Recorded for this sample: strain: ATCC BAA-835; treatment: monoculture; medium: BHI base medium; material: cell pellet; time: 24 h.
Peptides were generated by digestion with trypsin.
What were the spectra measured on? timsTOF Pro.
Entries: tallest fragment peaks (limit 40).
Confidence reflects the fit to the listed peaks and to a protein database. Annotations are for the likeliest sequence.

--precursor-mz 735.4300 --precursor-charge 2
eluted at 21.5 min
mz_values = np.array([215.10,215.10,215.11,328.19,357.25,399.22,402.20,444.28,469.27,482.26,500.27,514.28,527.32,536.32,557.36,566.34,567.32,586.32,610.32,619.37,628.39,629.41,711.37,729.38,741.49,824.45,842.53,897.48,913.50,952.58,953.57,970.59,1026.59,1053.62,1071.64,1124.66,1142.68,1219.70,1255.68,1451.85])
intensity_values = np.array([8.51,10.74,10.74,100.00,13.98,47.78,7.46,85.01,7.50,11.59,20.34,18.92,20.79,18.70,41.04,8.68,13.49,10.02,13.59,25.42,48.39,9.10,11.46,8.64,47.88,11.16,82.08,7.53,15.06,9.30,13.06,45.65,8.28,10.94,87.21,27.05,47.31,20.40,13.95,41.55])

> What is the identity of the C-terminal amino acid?
Lysine, written K.

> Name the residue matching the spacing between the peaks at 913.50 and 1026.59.
Delta = 113.09; match: leucine or isoleucine (L/I) (residue mass 113.08).

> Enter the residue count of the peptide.
Peptide length = 14 residues.

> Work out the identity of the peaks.
| m/z | ion |
|---|---|
| 215.10 | b2 |
| 328.19 | b3 |
| 357.25 | y3 |
| 399.22 | b4 |
| 402.20 | internal ATQT |
| 444.28 | y4 |
| 482.26 | b5-H2O |
| 500.27 | b5 |
| 527.32 | y10-H2O^2 |
| 536.32 | y10^2 |
| 557.36 | y5 |
| 610.32 | b6-H2O |
| 619.37 | y12-H2O^2 |
| 628.39 | y12^2 |
| 711.37 | b7-H2O |
| 729.38 | b7 |
| 741.49 | y7 |
| 824.45 | b8-H2O |
| 842.53 | y8 |
| 913.50 | b9 |
| 952.58 | y9-H2O |
| 953.57 | y9-NH3 |
| 970.59 | y9 |
| 1026.59 | b10 |
| 1053.62 | y10-H2O |
| 1071.64 | y10 |
| 1124.66 | y11-H2O |
| 1142.68 | y11 |

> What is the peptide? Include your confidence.
DVLATQTLALSPLK
Posterior probability: 99%